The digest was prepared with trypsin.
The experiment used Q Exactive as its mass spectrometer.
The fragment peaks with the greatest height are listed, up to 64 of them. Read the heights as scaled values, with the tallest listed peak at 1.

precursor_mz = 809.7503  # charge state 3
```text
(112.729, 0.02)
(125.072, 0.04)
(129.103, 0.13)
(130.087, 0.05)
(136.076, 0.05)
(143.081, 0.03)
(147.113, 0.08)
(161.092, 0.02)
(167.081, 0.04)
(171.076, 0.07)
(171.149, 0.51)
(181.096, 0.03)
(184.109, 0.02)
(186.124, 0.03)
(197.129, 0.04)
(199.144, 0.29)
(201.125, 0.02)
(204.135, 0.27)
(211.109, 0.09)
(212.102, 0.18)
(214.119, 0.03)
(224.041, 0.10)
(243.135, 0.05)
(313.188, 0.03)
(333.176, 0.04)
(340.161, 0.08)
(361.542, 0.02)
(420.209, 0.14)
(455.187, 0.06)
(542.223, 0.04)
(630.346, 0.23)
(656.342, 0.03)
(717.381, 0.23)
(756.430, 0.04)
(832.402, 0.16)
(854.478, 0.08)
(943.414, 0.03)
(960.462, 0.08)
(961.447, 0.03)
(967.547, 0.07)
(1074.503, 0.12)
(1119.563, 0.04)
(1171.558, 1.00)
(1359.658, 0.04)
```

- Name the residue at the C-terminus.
  Lysine, written K.

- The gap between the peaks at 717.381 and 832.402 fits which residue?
  The residue matching the gap of 115.021 is aspartate (D), residue mass 115.027.

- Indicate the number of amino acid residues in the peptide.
  Number of residues: 23.

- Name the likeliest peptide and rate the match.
  VVNNGKLEITSTPNQDSPLSEGK
How sure: almost certain

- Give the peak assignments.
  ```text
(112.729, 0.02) ?
(125.072, 0.04) ?
(129.103, 0.13) y1-H2O
(130.087, 0.05) y1-NH3
(136.076, 0.05) ?
(143.081, 0.03) ?
(147.113, 0.08) y1
(161.092, 0.02) ?
(167.081, 0.04) ?
(171.076, 0.07) ?
(171.149, 0.51) a2
(181.096, 0.03) ?
(184.109, 0.02) int. PN-CO
(186.124, 0.03) y2-H2O
(197.129, 0.04) ?
(199.144, 0.29) b2
(201.125, 0.02) int. LS
(204.135, 0.27) y2
(211.109, 0.09) ?
(212.102, 0.18) int. PN
(214.119, 0.03) int. VN
(224.041, 0.10) ?
(243.135, 0.05) int. LE
(313.188, 0.03) b3
(333.176, 0.04) y3
(340.161, 0.08) int. PNQ
(361.542, 0.02) ?
(420.209, 0.14) y4
(455.187, 0.06) int. PNQD
(542.223, 0.04) int. PNQDS
(630.346, 0.23) y6
(656.342, 0.03) ?
(717.381, 0.23) y7
(756.430, 0.04) ?
(832.402, 0.16) y8
(854.478, 0.08) b8
(943.414, 0.03) ?
(960.462, 0.08) y9
(961.447, 0.03) ?
(967.547, 0.07) b9
(1074.503, 0.12) y10
(1119.563, 0.04) ?
(1171.558, 1.00) y11
(1359.658, 0.04) y13
```

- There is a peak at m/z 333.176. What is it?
  The peak at m/z 333.176 is y3: the last 3 residues (EGK), charge 1+.

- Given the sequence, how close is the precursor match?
  Taking 809.7502 as the calculated m/z, the error equals +0.1 ppm.

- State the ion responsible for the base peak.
  m/z: 1171.558 | Ion: y11 | Description: the last 11 residues (PNQDSPLSEGK), charge 1+

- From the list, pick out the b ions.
  b2, b3, b8 and b9.